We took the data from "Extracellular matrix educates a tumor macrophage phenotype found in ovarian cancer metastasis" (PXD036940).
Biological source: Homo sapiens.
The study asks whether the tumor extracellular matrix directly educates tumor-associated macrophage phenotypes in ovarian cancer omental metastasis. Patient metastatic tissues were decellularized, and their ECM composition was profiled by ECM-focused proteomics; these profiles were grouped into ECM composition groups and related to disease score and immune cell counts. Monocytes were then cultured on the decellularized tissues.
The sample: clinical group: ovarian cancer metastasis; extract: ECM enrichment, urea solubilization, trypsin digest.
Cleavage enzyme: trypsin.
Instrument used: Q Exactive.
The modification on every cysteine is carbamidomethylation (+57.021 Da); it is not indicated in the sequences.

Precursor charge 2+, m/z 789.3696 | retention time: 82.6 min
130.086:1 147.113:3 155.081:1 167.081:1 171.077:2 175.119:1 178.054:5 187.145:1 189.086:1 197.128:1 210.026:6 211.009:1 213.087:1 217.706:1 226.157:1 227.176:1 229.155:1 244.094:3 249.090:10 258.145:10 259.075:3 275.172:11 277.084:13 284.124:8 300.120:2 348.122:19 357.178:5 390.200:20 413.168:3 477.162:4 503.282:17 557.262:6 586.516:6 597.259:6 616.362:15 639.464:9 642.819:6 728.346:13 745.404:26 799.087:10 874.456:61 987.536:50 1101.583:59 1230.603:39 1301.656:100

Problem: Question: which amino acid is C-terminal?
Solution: Lysine (K)

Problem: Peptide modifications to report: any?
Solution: Yes, this peptide carries oxidation on M1 and deamidation on Q8.

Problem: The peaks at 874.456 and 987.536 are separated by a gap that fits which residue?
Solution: The distance between the peaks is 113.080, which fits the residue mass of leucine or isoleucine (L/I), 113.084.

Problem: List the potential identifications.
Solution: M[Oxidation]EAENLEQ[Deamidated]LIDQK
How sure: near certain, 99%

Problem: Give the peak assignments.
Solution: 130.086 (y1-NH3), 147.113 (y1), 213.087 (b2-CH4SO), 227.176 (int(LI)), 244.094 (int(EN)), 249.090 (a2), 258.145 (y2-NH3), 259.075 (b2-H2O), 275.172 (y2), 277.084 (b2), 284.124 (b3-CH4SO), 348.122 (b3), 357.178 (int(ENL)), 390.200 (y3), 413.168 (b4-CH4SO), 477.162 (b4), 503.282 (y4), 616.362 (y5), 642.819 (y11-NH3++), 745.404 (y6), 874.456 (y7), 987.536 (y8), 1101.583 (y9), 1230.603 (y10), 1301.656 (y11)

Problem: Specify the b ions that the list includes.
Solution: b2, b3 and b4.

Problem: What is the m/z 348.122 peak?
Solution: m/z 348.122: b3, the first 3 residues (MEA), charge 1+.

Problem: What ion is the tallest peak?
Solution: Identity of m/z 1301.656: y11 - the last 11 residues (AENLEQLIDQK), charge 1+.

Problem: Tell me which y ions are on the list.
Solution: y1, y2, y3, y4, y5, y6, y7, y8, y9, y10 and y11.